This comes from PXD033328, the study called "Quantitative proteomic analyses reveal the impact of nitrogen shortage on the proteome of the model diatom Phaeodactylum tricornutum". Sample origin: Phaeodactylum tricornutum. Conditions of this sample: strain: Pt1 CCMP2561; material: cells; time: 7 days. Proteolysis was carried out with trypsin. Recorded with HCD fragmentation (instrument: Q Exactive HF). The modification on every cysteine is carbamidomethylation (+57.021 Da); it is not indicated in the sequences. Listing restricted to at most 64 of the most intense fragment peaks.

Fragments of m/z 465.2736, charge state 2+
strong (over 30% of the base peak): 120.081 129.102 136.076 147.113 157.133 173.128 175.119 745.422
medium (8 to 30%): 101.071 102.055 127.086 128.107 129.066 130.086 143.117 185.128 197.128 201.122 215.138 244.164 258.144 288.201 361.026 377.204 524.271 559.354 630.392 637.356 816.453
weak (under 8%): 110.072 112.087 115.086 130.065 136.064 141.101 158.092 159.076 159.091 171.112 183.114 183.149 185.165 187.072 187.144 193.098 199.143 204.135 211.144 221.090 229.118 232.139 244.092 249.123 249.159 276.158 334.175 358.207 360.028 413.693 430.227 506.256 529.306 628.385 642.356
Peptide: LADATLLGR (0.99)
Modified residues: none
Source protein: 3-oxoacyl-[acyl-carrier-protein] reductase (PTTT1_LOCUS52697, A0A8J9SH80)
Location: 125-133
Taxon: Phaeodactylum tricornutum
Observed mass: 928.533 Da
Residues whose order the peaks leave open: T5-L7
Peak labels:
- 112.087: R-NH3 immonium
- 157.133: a2+
- 158.092: y1-NH3+
- 175.119: y1+
- 185.128: b2+
- 232.139: y2+
- 559.354: y5+
- 630.392: y6+
- 745.422: y7+
- 816.453: y8+